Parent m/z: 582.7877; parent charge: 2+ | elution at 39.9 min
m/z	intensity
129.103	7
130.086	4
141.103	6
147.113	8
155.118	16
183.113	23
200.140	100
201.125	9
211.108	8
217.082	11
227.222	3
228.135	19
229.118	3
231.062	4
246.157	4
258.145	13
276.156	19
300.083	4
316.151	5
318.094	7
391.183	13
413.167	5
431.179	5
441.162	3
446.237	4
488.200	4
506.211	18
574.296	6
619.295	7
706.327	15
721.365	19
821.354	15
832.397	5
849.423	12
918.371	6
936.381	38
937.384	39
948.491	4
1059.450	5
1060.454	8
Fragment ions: b2+ 217.082 | y2+ 246.157 | b3+ 316.151 | y4+ 446.237 | y5+ 574.296 | y6+ 721.365 | y7-NH3+ 832.397 | y7+ 849.423 | y8+ 948.491
Putative IDs:
1. TDVQFQAEAR [90%]
PTMs: none; Chemical formula: C49H77N15O18; Share of listed intensity explained: 14%; Backbone bonds with an ion: 6 of 9; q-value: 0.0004

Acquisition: Organism of origin: Danio rerio. The study asks how the germline-specific cap-binding protein eIF4E1b stores and represses maternal mRNAs in zebrafish. Interaction partners were identified by anti-GFP immunoprecipitation with mass spectrometry from oocytes and embryos expressing GFP-tagged eIF4E1b or eIF4E1c, with wild-type lysates as bead controls. TMT proteomics of embryo stages and proteomics of mutant gonads were also performed. Protease used: trypsin. Fragmented using HCD.